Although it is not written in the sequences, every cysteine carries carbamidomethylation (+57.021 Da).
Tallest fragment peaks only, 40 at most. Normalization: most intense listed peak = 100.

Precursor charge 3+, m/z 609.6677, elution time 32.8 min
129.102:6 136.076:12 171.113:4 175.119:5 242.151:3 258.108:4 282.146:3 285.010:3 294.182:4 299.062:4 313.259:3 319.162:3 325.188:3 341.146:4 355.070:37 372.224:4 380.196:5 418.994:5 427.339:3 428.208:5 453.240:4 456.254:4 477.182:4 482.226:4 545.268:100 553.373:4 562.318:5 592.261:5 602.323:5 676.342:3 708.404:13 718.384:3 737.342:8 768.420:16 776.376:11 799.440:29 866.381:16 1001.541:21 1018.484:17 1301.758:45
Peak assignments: y1-H2O+ at 129.102, b2+ at 171.113, b3+ at 242.151, b5+ at 428.208, y5+ at 562.318, y12++ at 602.323
Interpretation: VAAADVPTTPTAVATLNSK
Match probability: 90%
Competing matches: none found
Mass error: +1.5 ppm; Bonds covered: 5 of 18; From protein: FAS1 domain-containing protein (CHLRE_12g492600v5, A8JDR9); Position in protein: 245-263; Taxon: Chlamydomonas reinhardtii; Precursor neutral mass: 1825.981 Da

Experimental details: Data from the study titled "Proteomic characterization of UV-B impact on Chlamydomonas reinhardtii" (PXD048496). The sample under study is from Chlamydomonas reinhardtii. The sample: material: cells, membrane-enriched pellet; treatment: UV-B; time: 16 h; medium: High Salt Medium. The proteins were cleaved with trypsin. Spectrometer: Q Exactive HF.